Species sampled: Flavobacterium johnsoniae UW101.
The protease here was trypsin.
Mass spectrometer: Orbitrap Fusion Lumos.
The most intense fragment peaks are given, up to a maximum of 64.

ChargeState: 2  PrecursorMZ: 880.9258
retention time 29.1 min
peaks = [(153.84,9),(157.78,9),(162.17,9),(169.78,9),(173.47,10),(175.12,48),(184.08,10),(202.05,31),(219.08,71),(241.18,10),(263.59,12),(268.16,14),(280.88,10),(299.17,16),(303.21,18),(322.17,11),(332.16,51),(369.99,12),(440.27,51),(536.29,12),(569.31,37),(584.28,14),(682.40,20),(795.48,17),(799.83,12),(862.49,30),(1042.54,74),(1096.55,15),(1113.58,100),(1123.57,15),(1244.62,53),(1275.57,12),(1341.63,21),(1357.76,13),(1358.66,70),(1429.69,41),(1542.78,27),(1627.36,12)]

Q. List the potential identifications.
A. AM(ox)LANMAC(cam)SLIEHKR
P(correct): 99%
Next best: n/a

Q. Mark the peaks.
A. 175.12 y1 | 219.08 b2 | 268.16 b3-CH4SO | 299.17 int LAN | 303.21 y2 | 332.16 b3 | 440.27 y3 | 569.31 y4 | 584.28 b6-CH4SO | 682.40 y5 | 795.48 y6 | 1042.54 y8 | 1096.55 y9-NH3 | 1113.58 y9 | 1244.62 y10 | 1341.63 y11-NH3 | 1358.66 y11 | 1429.69 y12 | 1542.78 y13

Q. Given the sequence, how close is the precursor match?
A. Compared with the calculated m/z (880.9339), the error amounts to -9.1 ppm.